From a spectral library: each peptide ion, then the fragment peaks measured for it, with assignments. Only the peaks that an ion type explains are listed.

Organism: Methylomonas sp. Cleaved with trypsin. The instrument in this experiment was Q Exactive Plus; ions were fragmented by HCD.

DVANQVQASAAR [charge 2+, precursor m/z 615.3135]
101.071	236	Imm-Q
158.092	171	y_1-NH3
175.119	763	y_1
187.108	999	a_2
215.103	582	b_2
246.154	76	y_2
286.139	150	b_3
314.145	158	internal ANQ
317.192	84	y_3
404.225	271	y_4
475.262	393	y_5
586.296	143	y_6-NH3
603.321	899	y_6
702.389	736	y_7
813.424	99	y_8-NH3
830.448	247	y_8
927.466	88	y_9-NH3
944.490	285	y_9
998.497	200	y_10-NH3
1015.529	266	y_10
How sure: 99%